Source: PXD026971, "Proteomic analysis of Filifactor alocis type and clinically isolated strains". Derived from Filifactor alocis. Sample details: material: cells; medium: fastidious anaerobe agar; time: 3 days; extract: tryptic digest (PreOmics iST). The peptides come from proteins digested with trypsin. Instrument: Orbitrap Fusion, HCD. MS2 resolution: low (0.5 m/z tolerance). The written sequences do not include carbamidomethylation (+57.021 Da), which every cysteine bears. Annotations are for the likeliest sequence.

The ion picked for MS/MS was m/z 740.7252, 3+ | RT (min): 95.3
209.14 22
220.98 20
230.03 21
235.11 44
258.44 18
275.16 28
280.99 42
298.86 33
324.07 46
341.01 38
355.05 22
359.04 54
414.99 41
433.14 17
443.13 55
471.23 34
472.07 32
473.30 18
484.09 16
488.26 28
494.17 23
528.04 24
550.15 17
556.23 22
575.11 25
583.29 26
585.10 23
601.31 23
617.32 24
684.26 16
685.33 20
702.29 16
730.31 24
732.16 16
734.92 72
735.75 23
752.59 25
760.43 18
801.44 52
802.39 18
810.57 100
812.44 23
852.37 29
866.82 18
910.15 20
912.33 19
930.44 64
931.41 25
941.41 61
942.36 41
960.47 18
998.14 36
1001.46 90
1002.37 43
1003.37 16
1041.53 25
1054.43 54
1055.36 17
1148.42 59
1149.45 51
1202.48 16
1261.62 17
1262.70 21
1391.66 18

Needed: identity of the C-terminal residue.
Lysine, K.

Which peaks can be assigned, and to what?
y2 +KK 275.16, y4 +NV 488.26, y5 +E 617.32, y6 +L 730.31, y7 +A 801.44, y8 +E 930.44, y9 +A 1001.46, y10 +F 1148.42, y10^2 575.11, y11 +L 1261.62, y14^2 +TQE 810.57, y17^2 +DFI 998.14, b3 +QPD 341.01, b6 +FIT 702.29, b3-NH3 324.07, b5-H2O 583.29, b6-H2O 684.26, b6-NH3 685.33, b8-H2O 941.41, b9-H2O 1054.43, b10-NH3 1202.48, b5 or b10-H2O^2 601.31, b15^2 or y15^2 866.82, p-H2O^3 734.92, y8 iso1 931.41, b8-H2O iso1 942.36, y9 iso1 1002.37, b9-H2O iso1 1055.36, y10 iso1 1149.45

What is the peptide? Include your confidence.
QPDFITQELFAEALENVKK (near certain)